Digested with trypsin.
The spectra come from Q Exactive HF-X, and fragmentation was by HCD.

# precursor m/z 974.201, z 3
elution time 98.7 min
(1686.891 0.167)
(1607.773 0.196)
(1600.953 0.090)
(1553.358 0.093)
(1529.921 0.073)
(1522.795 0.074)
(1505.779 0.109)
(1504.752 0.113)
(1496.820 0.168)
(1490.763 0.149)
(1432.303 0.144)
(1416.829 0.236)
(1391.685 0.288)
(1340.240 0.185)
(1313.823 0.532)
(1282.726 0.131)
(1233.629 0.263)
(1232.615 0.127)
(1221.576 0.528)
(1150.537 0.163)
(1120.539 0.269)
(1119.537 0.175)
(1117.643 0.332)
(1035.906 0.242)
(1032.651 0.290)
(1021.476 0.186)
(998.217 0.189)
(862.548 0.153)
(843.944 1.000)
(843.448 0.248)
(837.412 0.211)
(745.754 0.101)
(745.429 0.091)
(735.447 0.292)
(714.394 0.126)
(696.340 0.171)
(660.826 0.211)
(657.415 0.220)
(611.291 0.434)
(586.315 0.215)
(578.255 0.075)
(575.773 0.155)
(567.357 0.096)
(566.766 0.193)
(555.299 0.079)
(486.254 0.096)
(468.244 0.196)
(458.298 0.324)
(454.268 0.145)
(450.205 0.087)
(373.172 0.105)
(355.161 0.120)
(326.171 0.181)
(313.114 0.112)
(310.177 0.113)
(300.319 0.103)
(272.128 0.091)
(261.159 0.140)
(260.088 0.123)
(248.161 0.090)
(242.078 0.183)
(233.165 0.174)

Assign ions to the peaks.
248.161: y_2 +TK, 458.298: y_4 +PI, 862.548: y_7 +YLK, 1032.651: y_9 +GL, 1313.823: y_12 +PAL, 657.415: y_12²⁺, 1416.829: y_13 +C, 1529.921: y_14 +L, 1600.953: y_15 +A, 272.128: b_3 +[Acetyl]-SAA, 373.172: b_4 +T, 486.254: b_5 +I, 837.412: b_8 +VHD, 1150.537: b_11 +PSE, 575.773: b_11²⁺, 1221.576: b_12 +A, 611.291: b_12²⁺, 660.826: b_13²⁺ +V, 1391.685: b_14 +A, 696.340: b_14²⁺, 1504.752: b_15 +L, 1607.773: b_16 +C, 355.161: b_4-H2O, 468.244: b_5-H2O, 566.766: b_11-H2O²⁺

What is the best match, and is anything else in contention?
[Acetyl]-SAATIVHDPSEAVALCPALGLYLKPITK
Certainty: firm

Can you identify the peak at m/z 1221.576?
m/z 1221.576 is labelled b_12, which refers to the first 12 residues (SAATIVHDPSEA), charge 1+.